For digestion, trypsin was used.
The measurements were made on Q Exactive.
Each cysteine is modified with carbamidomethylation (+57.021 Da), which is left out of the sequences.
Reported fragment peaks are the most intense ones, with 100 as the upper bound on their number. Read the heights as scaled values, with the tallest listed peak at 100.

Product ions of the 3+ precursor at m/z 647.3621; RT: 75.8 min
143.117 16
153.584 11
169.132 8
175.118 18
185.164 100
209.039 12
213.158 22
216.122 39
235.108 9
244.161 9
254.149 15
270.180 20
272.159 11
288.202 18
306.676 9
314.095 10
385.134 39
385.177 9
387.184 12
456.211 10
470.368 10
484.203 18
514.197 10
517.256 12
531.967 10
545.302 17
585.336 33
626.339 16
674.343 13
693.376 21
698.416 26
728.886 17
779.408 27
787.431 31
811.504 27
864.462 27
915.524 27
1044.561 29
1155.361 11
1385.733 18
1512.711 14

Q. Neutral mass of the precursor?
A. A neutral mass of 1939.064 Da follows from (m/z − 1.00728) × 3.

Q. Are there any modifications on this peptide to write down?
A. Modifications to report: none.

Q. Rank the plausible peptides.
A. VIGLTAGGNIEKLEEQIR (prob. 99%)

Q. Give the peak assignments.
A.
175.118	y1
185.164	a2
213.158	b2
254.149	int. GLT-H2O
270.180	b3
272.159	int. GLT
288.202	y2
545.302	y4
674.343	y5
693.376	y12 2+
728.886	y13 2+
779.408	y14 2+
787.431	y6
864.462	y16 2+
915.524	y7
1044.561	y8
1385.733	y12

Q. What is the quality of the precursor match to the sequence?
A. Using the theoretical m/z of 647.3652, one obtains an error of -4.8 ppm.